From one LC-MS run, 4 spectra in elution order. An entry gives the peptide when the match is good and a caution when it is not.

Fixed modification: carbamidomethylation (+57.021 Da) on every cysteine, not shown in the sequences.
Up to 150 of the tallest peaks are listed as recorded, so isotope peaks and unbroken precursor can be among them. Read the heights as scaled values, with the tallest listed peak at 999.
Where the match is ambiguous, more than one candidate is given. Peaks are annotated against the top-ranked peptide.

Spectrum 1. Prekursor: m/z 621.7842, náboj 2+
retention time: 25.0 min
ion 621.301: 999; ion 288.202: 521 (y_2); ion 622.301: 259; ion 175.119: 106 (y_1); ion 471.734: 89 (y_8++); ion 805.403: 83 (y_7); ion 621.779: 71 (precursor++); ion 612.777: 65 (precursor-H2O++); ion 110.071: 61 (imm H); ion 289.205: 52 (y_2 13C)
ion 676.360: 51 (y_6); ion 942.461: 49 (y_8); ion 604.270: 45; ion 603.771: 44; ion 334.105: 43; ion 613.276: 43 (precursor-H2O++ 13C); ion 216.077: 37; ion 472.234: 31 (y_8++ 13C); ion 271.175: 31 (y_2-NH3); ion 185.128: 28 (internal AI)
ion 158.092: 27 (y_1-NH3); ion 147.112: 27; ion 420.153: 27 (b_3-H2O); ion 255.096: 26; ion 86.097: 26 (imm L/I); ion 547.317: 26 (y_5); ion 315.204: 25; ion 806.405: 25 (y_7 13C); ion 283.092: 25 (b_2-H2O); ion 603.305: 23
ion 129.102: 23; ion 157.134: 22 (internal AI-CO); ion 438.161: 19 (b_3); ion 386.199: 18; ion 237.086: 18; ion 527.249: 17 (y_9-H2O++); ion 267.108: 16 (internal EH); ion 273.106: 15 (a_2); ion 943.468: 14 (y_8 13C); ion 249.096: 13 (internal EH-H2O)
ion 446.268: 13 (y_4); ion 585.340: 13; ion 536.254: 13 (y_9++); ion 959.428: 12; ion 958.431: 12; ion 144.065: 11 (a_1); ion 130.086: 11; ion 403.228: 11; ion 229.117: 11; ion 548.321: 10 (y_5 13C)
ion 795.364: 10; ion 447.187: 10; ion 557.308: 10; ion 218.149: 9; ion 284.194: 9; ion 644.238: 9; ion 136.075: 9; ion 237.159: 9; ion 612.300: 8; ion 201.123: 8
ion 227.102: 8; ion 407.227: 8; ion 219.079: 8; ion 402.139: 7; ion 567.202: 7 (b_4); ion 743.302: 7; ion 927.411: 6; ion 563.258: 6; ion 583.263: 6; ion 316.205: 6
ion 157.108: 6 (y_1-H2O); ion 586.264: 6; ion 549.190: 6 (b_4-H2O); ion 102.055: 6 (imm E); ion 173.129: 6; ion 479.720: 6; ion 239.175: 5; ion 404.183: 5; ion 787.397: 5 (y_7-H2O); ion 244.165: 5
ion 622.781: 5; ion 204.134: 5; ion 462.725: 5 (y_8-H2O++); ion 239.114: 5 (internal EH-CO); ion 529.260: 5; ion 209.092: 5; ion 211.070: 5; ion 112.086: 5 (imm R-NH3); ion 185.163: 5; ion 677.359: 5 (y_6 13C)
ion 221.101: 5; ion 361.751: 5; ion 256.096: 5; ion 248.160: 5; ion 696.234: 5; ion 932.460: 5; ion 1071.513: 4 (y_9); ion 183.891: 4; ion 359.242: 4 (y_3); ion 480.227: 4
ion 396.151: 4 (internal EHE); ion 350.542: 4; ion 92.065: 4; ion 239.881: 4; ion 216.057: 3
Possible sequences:
#1 (ac)-EEHEETSAIR 0.85

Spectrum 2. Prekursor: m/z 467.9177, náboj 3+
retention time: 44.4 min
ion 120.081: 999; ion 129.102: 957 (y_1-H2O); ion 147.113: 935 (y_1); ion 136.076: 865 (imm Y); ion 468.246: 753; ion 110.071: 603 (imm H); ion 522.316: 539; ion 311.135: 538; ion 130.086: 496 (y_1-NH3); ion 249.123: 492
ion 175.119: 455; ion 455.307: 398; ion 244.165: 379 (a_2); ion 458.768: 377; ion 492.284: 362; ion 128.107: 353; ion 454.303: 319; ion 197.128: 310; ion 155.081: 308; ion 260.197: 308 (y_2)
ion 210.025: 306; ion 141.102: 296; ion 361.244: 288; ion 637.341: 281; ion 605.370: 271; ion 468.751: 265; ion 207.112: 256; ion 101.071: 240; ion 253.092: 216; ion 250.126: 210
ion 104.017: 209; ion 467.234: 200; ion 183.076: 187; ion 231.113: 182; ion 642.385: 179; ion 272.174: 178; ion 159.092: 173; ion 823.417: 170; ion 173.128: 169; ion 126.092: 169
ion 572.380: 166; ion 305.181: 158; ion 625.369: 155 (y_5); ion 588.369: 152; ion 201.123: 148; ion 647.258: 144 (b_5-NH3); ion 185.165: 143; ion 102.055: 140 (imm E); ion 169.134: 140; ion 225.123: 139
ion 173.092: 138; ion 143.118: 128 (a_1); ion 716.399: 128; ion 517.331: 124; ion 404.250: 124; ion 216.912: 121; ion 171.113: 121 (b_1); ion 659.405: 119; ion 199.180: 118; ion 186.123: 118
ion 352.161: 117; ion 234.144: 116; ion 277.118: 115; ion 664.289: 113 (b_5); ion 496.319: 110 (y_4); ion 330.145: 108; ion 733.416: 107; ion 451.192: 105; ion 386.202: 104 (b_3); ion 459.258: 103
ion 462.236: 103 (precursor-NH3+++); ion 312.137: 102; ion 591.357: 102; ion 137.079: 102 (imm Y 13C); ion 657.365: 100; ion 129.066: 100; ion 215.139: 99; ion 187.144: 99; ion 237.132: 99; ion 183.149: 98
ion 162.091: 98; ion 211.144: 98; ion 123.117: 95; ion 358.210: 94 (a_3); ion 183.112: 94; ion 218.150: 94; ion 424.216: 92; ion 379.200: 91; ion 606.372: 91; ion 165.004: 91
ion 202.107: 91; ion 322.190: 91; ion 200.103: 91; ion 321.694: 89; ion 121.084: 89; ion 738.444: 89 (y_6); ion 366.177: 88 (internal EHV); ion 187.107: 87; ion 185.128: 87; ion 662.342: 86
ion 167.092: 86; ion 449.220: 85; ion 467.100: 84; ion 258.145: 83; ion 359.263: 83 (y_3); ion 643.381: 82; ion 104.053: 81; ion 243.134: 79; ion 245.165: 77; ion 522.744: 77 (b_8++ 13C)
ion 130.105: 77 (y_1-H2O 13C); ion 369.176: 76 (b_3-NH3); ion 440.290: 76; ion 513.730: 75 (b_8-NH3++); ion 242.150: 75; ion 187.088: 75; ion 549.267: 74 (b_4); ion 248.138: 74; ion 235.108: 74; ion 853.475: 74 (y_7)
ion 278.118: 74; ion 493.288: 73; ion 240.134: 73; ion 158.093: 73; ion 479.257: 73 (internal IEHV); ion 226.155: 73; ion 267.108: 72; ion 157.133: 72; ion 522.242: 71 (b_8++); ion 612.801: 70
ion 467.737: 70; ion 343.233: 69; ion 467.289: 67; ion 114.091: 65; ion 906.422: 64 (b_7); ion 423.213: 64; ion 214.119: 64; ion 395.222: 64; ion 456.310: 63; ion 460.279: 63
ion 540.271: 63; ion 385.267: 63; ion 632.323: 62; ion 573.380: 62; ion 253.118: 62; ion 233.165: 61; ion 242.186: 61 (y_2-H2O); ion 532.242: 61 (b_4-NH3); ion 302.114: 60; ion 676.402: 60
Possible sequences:
#1 (ac)-KTNYDIEHVIK 0.70
#2 K(ac)TNYDIEHVIK 0.20
Same sequence; the site is what is uncertain.

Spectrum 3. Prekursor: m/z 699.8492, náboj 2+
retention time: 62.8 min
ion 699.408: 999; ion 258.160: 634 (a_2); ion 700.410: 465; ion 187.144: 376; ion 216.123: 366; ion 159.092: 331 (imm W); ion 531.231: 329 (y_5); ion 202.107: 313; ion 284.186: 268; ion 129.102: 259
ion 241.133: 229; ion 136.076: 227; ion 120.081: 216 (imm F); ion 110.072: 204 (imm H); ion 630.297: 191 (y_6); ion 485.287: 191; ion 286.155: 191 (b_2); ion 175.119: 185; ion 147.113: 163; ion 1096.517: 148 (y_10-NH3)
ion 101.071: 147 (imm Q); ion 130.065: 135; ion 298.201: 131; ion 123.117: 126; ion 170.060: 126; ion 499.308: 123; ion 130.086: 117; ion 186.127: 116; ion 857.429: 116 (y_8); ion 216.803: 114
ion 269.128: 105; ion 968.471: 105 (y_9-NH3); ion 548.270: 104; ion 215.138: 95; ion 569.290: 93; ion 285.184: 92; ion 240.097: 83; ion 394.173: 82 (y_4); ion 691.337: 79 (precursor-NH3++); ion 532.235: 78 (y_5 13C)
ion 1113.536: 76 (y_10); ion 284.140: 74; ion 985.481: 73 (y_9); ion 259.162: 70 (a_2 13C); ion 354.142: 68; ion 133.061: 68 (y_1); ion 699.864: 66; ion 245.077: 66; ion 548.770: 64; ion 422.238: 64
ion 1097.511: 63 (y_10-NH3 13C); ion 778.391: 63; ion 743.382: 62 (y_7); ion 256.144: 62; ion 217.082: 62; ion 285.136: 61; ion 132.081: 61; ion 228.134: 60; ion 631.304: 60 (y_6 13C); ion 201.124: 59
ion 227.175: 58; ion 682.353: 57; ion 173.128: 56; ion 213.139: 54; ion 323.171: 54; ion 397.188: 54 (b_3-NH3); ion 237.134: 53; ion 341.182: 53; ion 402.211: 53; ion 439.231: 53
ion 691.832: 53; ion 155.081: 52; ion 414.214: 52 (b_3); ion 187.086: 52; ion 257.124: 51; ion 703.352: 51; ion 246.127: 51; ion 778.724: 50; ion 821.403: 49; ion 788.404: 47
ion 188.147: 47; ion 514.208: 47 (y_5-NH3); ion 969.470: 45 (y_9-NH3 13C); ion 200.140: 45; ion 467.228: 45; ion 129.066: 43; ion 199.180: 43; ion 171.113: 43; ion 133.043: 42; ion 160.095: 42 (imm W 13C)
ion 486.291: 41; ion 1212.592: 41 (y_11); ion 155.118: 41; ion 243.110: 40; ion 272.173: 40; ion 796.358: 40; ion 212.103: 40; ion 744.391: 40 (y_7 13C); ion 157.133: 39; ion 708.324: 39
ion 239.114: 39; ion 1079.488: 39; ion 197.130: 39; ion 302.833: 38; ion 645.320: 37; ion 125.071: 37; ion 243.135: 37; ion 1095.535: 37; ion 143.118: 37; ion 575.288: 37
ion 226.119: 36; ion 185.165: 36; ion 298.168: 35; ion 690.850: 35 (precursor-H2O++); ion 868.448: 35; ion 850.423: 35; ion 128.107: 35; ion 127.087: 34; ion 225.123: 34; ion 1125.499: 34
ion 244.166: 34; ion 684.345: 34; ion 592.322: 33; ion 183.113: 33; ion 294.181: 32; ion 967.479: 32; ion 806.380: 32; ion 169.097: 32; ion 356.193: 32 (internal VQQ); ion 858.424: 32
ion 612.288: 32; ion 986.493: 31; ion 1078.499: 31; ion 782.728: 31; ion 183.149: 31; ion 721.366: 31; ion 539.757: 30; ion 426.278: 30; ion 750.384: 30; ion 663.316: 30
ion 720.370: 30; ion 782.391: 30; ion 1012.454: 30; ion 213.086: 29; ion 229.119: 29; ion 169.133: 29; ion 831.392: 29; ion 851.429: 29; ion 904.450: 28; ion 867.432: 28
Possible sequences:
#1 WVQQNIVHFGGN 0.99

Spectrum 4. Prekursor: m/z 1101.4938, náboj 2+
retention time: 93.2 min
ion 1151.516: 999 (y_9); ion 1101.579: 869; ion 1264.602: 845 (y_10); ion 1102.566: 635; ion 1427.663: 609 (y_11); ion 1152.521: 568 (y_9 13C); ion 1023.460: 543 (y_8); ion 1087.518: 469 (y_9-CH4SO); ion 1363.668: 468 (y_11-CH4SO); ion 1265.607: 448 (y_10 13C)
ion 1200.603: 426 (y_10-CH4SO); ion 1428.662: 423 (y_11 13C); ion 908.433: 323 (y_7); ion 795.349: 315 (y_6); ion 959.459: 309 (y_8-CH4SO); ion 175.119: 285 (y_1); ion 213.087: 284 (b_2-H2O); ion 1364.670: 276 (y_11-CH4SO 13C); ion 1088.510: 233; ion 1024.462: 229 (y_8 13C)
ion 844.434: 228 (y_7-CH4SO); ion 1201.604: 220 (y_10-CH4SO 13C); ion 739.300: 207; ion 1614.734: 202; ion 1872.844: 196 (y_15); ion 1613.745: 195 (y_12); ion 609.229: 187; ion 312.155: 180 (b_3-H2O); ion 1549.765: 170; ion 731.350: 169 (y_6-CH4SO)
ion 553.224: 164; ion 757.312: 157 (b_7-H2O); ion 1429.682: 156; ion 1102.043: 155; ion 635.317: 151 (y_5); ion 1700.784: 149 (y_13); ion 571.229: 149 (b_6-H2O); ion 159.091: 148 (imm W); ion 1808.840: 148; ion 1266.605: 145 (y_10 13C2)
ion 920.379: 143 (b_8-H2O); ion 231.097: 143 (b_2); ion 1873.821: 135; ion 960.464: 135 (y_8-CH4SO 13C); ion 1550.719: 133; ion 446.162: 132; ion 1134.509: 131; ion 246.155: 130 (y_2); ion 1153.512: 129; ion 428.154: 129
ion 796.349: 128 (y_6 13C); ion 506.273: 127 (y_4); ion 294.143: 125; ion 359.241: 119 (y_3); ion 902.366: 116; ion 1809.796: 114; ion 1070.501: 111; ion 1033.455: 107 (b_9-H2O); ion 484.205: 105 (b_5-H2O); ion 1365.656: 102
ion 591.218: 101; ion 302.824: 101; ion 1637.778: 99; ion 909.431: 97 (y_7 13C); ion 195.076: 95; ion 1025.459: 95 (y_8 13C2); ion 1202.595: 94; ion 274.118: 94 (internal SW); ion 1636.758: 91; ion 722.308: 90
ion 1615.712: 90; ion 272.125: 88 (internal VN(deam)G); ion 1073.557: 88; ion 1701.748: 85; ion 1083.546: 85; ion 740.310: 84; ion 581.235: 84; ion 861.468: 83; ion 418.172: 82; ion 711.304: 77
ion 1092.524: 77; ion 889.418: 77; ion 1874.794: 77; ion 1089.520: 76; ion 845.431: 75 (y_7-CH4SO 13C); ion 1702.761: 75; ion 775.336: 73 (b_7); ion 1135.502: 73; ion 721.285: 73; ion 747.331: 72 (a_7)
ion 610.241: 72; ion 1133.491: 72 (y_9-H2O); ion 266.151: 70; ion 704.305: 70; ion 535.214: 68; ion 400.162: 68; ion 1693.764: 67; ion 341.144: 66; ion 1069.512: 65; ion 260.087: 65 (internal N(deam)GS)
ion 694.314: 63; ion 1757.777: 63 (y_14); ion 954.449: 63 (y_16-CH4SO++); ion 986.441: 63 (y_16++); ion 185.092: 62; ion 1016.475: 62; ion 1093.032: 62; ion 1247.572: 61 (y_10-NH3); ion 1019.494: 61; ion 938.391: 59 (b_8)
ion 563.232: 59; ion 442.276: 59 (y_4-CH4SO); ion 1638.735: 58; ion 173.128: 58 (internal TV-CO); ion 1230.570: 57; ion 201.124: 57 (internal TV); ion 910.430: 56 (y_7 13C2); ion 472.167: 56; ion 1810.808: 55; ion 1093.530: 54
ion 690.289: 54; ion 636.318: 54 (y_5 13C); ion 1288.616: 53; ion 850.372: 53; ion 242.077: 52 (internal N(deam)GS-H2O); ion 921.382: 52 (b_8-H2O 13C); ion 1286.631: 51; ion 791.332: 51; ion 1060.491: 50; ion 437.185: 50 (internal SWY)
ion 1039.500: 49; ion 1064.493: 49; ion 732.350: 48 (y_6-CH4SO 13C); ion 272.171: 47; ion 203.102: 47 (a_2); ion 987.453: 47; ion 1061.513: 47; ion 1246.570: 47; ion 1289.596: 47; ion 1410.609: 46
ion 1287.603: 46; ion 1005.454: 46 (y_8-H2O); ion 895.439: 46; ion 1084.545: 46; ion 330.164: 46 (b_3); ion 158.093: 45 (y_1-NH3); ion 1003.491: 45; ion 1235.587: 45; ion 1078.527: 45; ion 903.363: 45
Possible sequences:
#1 ETVN(deam)GSWYIQDLCEM(ox)LAR 0.98

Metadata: The sample was sourced from Mus musculus. Sample conditions: strain: C57BL/6; material: jejunum enterocytes. The protein sample was treated with trypsin for digestion. MS/MS fragmentation: HCD.